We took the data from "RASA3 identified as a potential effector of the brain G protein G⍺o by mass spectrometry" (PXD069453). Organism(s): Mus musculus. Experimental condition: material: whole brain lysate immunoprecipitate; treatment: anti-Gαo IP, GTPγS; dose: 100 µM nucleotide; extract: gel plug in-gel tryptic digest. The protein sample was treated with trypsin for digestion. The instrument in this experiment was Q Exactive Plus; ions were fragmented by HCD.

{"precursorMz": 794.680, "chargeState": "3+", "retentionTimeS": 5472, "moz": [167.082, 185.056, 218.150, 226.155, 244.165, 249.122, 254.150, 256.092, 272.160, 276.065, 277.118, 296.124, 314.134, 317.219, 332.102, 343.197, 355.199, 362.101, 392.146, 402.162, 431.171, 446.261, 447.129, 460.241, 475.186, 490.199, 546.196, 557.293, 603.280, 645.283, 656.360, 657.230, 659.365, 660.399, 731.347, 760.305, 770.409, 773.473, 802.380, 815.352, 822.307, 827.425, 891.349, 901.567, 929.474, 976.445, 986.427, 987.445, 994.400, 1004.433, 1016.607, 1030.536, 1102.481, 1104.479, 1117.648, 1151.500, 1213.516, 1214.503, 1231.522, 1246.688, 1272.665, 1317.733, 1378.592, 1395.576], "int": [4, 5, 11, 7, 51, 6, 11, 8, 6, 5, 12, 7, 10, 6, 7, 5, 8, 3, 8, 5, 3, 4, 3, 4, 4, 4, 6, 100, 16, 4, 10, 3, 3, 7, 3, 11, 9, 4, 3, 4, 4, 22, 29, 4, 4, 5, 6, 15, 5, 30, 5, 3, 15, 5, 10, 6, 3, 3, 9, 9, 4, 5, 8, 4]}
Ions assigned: 244.165 (y2), 460.241 (y4), 557.293 (y5), 656.360 (y6), 770.409 (y7), 827.425 (y8), 1102.481 (y10), 1231.522 (y11), 1378.592 (y12), 402.162 (b4), 645.283 (b6), 760.305 (b7), 891.349 (b8), 1004.433 (b9), 1151.500 (b10), 1395.576 (b12), 226.155 (y2-H2O), 355.199 (y3-H2O), 1213.516 (y11-H2O), 1214.503 (y11-NH3), 185.056 (b2-H2O), 256.092 (b3-H2O), 986.427 (b9-H2O), 976.445 (a9), 249.122 (internal FE-CO), 276.065 (internal DC[Carbamidomethyl]), 277.118 (internal FE), 296.124 (internal PSE-H2O), 314.134 (internal PSE), 332.102 (internal C[Carbamidomethyl]GN), 362.101 (internal DDM), 392.146 (internal FED), 431.171 (internal C[Carbamidomethyl]GNV), 447.129 (internal DC[Carbamidomethyl]GN), 475.186 (internal DDMI), 490.199 (internal KDDM)
Rank 1: DSAQKDDMIFEDC[Carbamidomethyl]GNVPSEPK
Est. probability: 99%
Modifications: carbamidomethylation on C13 | Theoretical neutral mass: 2381.0151 Da | Explained intensity: 72% | Taxon: Mus musculus | Neutral mass: 2381.018 Da | Order not shown by the fragments: D1-Q4, K5-D6, S18-E19, P20-K21